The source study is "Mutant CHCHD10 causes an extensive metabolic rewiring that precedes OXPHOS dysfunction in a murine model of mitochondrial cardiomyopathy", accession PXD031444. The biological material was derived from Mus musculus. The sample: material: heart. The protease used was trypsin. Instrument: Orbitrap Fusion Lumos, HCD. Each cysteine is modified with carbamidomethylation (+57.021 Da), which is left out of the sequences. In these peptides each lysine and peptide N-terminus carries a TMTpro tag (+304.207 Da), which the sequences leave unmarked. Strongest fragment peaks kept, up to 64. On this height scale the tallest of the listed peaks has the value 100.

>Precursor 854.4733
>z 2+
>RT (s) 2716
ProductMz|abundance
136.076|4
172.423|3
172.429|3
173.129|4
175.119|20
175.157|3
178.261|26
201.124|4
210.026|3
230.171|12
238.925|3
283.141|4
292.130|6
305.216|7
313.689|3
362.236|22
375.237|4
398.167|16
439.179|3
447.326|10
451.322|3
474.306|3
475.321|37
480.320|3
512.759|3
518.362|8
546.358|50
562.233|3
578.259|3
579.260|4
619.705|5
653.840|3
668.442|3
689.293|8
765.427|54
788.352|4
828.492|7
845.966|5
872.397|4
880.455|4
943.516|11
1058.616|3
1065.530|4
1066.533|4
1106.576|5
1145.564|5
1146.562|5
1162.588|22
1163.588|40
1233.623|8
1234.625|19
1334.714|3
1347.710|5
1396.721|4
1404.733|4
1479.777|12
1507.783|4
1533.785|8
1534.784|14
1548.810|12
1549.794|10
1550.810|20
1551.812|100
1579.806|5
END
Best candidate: GLAPGQDYQVTVR (firm)
PTMs: only the fixed ones
Molecular formula: C69[13C]7H123N19[15N]2O23
Monoisotopic mass: 1706.9276 Da
Error: +2.6 ppm
Cleavages seen: 10 of 12
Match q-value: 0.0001
Stretches of unproven order: G5-Q6, T11-V12
Fragment annotation:
| m/z | ion |
|---|---|
| 136.076 | imm. Y |
| 173.129 | internal VT-CO |
| 175.119 | y1 |
| 201.124 | internal VT |
| 283.141 | internal PGQ |
| 292.130 | internal YQ |
| 305.216 | tag ion |
| 362.236 | b1 |
| 375.237 | y3 |
| 398.167 | internal PGQD |
| 447.326 | a2 |
| 474.306 | y4 |
| 475.321 | b2 |
| 518.362 | a3 |
| 546.358 | b3 |
| 689.293 | internal PGQDYQ |
| 765.427 | y6 |
| 828.492 | b6 |
| 845.966 | parent-NH3 2+ |
| 880.455 | y7 |
| 943.516 | b7 |
| 1065.530 | y9 |
| 1066.533 | y9 iso1 |
| 1106.576 | b8 |
| 1145.564 | y10-NH3 |
| 1146.562 | y10-NH3 iso1 |
| 1162.588 | y10 |
| 1233.623 | y11 |